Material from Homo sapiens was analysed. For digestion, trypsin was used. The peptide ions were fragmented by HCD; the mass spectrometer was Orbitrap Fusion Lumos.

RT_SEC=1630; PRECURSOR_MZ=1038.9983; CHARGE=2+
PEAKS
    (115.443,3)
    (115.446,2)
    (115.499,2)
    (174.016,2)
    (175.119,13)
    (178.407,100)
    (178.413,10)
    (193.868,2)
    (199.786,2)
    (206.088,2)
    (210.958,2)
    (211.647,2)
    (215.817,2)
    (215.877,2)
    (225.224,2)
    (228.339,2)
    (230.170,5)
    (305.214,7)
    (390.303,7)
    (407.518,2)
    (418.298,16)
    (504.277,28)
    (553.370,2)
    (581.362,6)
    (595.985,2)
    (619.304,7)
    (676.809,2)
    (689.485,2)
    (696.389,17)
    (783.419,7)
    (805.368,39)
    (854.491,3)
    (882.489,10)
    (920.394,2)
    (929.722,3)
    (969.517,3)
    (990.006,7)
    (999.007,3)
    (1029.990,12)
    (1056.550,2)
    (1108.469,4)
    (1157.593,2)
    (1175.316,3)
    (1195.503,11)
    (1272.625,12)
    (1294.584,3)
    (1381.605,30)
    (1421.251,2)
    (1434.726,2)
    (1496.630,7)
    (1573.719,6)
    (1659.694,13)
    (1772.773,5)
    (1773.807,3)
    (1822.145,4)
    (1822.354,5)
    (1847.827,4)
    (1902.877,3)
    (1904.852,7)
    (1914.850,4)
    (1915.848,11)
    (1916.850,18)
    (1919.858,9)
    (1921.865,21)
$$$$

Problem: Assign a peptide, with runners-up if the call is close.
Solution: [TMTpro]-LYDSVSSTDGEDSLER 0.99

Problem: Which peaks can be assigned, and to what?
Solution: y1 (175.12), intact tag (305.21), a1 (390.30), b1 (418.30), y4 (504.28), a2 (553.37), b2 (581.36), y5 (619.30), b3 (696.39), b4 (783.42), y7 (805.37), a5 (854.49), b5 (882.49), y8 (920.39), b6 (969.52), prec-H2O 2+ (1029.99), b7 (1056.55), y10 (1108.47), b8 (1157.59), y11 (1195.50), b9 (1272.63), y12 (1294.58), y13 (1381.61), y14 (1496.63), b12 (1573.72), y15 (1659.69), b15 (1902.88)

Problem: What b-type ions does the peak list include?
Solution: b1, b2, b3, b4, b5, b6, b7, b8, b9, b12 and b15.

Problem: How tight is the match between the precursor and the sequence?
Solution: The calculated value is m/z 1038.9983, and the resulting error is 0.0 ppm.

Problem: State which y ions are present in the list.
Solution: y1, y4, y5, y7, y8, y10, y11, y12, y13, y14 and y15.